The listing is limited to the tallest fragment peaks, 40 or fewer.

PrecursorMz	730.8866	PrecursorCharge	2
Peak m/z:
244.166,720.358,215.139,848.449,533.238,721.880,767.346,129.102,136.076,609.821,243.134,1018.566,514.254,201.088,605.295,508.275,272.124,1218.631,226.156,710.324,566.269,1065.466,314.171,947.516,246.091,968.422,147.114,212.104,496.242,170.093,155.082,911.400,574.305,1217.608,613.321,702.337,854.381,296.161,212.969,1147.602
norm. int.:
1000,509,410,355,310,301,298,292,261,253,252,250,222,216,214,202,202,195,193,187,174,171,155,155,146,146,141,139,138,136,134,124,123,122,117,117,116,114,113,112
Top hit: ELAEAVKPDYTPK [almost certain, 99%]
Modified residues: none | Formula: C66H105N15O22 | Theoretical neutral mass: 1459.7559 Da | Mass error: +1.9 ppm | Species: Bos taurus | Observed mass: 1459.759 Da
Marked peaks:
| m/z | ion |
|---|---|
| 244.166 | y2+ |
| 720.358 | y6+ |
| 215.139 | a2+ |
| 848.449 | y7+ |
| 721.880 | prec-H2O++ |
| 129.102 | y1-H2O+ |
| 136.076 | immonium Y |
| 609.821 | y11++ |
| 243.134 | b2+ |
| 1018.566 | y9+ |
| 514.254 | b5+ |
| 201.088 | internal AE |
| 605.295 | y5-H2O+ |
| 508.275 | y4+ |
| 272.124 | internal AEA |
| 1218.631 | y11+ |
| 226.156 | y2-H2O+ |
| 314.171 | b3+ |
| 947.516 | y8+ |
| 147.114 | y1+ |
| 496.242 | b5-H2O+ |
| 574.305 | y10++ |
| 1217.608 | b11+ |
| 613.321 | b6+ |
| 702.337 | y6-H2O+ |
| 296.161 | b3-H2O+ |
| 1147.602 | y10+ |
Further peaks fit a co-eluting peptide: NMGGPYGGGNYGPGGSGGSGGYGGR/3 at m/z 730.64, with b2+ 246.091, y6+ 566.269, y8+ 710.324, y9+ 767.346, y10+ 854.381, y11+ 911.400, y12+ 968.422, y13+ 1065.466

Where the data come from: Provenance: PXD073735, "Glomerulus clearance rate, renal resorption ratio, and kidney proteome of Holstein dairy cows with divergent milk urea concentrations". The origin of the sample is Bos taurus. The sample: strain: German Holstein; material: kidney cortex and medulla; medium: total mixed ration, 15% crude protein. Proteolytic enzyme: trypsin. Recorded on Q Exactive HF.